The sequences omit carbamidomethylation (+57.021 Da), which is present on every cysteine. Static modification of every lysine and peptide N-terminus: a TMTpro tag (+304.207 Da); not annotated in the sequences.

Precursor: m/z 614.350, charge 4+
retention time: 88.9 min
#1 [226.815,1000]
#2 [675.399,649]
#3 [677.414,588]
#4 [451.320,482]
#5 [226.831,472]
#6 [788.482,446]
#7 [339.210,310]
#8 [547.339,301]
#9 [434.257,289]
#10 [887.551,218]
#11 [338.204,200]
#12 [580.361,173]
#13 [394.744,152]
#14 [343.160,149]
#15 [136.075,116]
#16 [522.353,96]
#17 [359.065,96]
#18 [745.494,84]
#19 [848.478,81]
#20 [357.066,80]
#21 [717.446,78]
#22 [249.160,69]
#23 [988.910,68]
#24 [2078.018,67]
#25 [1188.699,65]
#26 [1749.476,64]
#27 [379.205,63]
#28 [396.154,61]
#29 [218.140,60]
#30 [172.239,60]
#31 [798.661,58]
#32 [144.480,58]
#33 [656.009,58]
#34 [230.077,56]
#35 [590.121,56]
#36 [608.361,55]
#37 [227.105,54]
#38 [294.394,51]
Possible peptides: {"EIQLVLNDLTYGNPEK": "99%"}
Modifications: only the fixed ones; Backbone bonds with an ion: 9 of 15; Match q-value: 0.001; Protein match: Uncharacterized protein (pilF, Q6MGU2); Position in protein: 117-132; Neutral mass: 2453.371 Da; Order taken from the database: L6-Y11, G12-N13
Peak identities: 136.075 (immonium Y); 230.077 (int(ND)); 339.210 (y3++); 343.160 (int(LND)); 434.257 (b1); 451.320 (y1); 547.339 (b2); 580.361 (y2); 675.399 (b3); 677.414 (y3); 788.482 (b4); 848.478 (y5); 887.551 (b5)

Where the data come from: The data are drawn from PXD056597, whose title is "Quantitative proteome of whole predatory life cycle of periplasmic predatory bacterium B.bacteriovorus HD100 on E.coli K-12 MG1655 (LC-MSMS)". Sample from Bdellovibrio bacteriovorus HD100. Conditions of this sample: strain: HD100 and K-12 MG1655; material: cell pellet; genotype: wild type; medium: Ca/HEPES buffer. The proteins were cleaved with trypsin. Instrument = Orbitrap Fusion Lumos.